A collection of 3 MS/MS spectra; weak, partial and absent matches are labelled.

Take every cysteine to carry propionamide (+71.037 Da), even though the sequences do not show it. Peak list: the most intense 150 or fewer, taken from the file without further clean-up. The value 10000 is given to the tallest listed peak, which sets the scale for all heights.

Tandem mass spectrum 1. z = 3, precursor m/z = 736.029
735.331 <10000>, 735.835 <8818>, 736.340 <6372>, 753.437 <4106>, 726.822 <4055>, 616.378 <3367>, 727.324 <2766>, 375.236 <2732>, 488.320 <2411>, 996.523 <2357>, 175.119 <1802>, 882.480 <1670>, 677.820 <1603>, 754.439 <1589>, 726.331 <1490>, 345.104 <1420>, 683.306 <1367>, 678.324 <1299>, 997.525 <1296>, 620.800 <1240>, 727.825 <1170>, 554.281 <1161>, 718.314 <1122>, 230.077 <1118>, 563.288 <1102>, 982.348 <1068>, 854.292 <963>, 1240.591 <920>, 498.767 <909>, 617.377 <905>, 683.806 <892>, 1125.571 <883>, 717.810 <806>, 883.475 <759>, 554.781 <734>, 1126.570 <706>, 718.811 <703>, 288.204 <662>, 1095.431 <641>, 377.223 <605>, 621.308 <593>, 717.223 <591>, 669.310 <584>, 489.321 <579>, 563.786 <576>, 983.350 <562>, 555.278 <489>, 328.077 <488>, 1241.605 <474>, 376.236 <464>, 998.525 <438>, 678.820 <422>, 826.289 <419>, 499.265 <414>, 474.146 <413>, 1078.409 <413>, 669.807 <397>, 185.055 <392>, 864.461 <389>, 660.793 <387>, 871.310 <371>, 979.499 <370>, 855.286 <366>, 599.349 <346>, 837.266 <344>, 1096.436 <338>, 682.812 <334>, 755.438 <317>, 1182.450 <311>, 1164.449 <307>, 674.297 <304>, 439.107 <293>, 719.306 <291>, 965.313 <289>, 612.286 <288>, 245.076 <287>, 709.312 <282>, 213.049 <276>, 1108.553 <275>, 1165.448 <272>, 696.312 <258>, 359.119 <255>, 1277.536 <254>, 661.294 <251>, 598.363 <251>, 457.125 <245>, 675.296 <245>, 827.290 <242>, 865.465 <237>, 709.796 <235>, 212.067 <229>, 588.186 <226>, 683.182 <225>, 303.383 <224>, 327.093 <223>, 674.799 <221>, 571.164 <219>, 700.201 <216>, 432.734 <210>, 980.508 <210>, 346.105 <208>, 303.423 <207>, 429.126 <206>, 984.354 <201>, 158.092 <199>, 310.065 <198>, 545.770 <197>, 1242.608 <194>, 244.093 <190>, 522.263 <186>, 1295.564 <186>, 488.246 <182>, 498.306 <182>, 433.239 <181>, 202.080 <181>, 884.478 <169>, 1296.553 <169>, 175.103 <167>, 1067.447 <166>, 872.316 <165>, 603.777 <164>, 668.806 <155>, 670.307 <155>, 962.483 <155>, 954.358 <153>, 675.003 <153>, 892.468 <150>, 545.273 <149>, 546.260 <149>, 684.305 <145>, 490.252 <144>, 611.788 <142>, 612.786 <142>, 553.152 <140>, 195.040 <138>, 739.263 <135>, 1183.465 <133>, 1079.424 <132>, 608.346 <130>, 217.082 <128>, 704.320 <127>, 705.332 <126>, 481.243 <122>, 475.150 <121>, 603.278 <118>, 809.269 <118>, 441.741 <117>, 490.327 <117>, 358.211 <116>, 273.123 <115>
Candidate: no peptide assigned

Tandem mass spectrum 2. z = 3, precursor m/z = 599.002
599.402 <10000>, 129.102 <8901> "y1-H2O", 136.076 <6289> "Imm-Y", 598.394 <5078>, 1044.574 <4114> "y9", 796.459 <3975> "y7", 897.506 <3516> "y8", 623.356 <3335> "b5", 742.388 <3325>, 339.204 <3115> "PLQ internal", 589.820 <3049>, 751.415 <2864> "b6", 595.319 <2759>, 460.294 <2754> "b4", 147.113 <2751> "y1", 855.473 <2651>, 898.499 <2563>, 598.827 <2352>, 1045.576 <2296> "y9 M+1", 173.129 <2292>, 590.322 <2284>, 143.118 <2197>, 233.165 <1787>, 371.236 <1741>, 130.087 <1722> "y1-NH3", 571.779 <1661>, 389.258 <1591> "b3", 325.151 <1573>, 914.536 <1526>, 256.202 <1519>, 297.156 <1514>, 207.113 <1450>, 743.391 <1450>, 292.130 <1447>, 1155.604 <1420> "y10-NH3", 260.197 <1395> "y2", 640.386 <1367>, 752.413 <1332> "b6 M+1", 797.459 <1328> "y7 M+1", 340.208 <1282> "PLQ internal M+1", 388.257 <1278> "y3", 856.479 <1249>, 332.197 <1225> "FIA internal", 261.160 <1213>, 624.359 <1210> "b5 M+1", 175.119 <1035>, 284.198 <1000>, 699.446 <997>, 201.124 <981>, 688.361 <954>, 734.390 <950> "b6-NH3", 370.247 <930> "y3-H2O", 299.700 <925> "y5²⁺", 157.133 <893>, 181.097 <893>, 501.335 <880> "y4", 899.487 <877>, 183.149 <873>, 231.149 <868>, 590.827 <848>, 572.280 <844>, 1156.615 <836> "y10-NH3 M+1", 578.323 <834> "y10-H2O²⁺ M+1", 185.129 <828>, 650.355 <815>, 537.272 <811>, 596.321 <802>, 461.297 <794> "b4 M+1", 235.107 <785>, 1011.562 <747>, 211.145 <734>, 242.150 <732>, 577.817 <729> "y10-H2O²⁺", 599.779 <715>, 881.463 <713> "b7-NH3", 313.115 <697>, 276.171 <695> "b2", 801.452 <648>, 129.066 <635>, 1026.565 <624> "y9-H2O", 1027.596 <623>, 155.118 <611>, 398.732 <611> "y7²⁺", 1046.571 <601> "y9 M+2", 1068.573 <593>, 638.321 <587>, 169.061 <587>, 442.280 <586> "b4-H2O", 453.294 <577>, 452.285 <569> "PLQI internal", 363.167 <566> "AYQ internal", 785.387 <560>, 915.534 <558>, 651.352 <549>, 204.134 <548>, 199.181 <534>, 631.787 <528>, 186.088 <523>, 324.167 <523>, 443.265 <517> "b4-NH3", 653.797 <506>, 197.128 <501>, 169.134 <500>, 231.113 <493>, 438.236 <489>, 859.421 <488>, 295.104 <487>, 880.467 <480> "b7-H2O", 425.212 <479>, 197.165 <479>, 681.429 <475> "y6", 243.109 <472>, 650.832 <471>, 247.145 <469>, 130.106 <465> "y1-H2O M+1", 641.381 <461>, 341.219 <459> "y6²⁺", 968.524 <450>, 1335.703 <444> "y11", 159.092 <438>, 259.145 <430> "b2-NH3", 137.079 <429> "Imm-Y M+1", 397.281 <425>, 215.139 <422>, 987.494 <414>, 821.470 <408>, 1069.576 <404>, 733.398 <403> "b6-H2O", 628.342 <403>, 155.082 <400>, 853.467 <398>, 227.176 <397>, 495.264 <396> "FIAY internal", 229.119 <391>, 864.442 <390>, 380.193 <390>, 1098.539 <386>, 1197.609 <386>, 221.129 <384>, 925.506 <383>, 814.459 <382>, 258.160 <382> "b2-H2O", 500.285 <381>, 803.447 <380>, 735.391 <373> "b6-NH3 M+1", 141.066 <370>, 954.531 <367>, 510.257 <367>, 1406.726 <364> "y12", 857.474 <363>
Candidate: KFIAYQFTDT[Dehydrated]PLQIK
Certainty: tentative
Other possibilities: KFIAYQFTD[Dehydrated]TPLQIK, tentative

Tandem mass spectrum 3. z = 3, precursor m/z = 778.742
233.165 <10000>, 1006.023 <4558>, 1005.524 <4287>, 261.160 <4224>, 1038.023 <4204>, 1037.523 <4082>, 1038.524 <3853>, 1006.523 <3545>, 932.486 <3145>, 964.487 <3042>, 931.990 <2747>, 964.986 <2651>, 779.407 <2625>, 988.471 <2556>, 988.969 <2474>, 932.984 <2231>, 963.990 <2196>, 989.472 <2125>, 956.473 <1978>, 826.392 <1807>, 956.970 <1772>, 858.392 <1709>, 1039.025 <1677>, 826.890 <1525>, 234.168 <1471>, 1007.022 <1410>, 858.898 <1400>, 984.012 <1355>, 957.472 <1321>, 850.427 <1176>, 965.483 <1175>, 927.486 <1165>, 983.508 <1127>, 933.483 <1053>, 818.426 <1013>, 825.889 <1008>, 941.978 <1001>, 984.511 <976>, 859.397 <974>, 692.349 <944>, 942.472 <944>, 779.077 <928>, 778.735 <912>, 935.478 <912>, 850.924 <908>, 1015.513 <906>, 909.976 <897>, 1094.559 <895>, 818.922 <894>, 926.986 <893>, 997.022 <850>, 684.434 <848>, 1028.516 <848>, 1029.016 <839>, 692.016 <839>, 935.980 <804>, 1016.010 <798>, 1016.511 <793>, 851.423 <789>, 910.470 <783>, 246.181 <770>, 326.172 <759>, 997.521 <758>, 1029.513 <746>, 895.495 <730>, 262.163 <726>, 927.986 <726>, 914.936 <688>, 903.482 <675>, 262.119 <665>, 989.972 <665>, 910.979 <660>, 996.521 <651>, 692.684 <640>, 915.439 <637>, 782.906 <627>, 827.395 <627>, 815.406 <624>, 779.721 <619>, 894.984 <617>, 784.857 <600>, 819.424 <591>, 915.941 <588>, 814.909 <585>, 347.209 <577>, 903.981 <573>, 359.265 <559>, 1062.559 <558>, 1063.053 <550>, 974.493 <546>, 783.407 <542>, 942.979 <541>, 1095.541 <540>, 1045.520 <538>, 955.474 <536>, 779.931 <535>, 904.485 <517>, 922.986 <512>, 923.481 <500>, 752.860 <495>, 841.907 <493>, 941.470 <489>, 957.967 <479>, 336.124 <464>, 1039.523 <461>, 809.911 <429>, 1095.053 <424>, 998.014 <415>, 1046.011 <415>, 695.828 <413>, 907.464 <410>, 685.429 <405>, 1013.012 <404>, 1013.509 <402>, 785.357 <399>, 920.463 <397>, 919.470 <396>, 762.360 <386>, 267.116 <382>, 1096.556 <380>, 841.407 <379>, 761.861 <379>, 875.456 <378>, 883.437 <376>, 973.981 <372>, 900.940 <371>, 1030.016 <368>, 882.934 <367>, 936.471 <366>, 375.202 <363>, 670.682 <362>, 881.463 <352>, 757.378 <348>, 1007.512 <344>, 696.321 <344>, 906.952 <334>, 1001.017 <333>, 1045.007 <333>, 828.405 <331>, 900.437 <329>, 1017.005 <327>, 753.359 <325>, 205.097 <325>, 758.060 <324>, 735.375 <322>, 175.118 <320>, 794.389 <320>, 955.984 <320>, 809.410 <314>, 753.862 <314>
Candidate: unassigned

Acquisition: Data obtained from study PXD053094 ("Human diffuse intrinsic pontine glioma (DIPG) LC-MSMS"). The sample was taken from Homo sapiens. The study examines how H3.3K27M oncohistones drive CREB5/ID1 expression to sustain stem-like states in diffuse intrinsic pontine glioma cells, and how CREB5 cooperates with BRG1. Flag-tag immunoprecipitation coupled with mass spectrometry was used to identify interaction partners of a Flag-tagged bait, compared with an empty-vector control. Sample details: material: anti-Flag immunoprecipitate from whole-cell lysate; extract: Flag affinity pull-down, SDS-PAGE gel bands. The peptides result from digestion with trypsin. Mass spectrometer: Q Exactive HF. Fragmentation method: HCD.